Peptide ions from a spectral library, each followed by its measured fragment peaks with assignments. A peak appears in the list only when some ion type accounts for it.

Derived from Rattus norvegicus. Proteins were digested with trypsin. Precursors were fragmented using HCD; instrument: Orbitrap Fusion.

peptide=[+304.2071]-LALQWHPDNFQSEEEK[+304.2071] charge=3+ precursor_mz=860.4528
120.081 ... 6.0% F immonium
159.092 ... 41.2% W immonium
185.093 ... 4.0% int. PD-28
213.087 ... 11.6% int. PD
230.077 ... 3.8% int. DN
235.119 ... 9.1% int. HP
242.151 ... 3.4% int. LQ
276.135 ... 2.9% int. FQ
296.151 ... 5.8% int. WH-28
305.215 ... 21.5% intact tag
313.188 ... 3.0% int. ALQ
324.146 ... 5.9% int. WH
327.131 ... 27.7% int. PDN
390.304 ... 11.1% a1
418.299 ... 38.8% b1
451.321 ... 30.8% y1
452.205 ... 2.7% int. QWH
461.342 ... 3.1% a2
474.200 ... 10.3% int. PDNF
489.337 ... 50.7% b2
527.313 ... 3.0% b6^2+
574.427 ... 5.9% a3
580.364 ... 13.8% y2
602.259 ... 4.1% int. PDNFQ
602.421 ... 47.6% b3
690.374 ... 3.0% b9^2+
691.395 ... 3.2% y3-18
702.485 ... 10.5% a4
709.406 ... 13.7% y3
730.480 ... 100.0% b4
820.439 ... 3.0% y4-18
838.450 ... 7.2% y4
888.564 ... 18.8% a5
916.560 ... 30.2% b5
925.482 ... 22.2% y5
1025.625 ... 7.5% a6
1036.514 ... 3.7% y6-17
1053.542 ... 4.6% y6
1053.619 ... 10.5% b6
1200.610 ... 3.1% y7
1526.730 ... 5.6% y10
Estimated confidence: 99%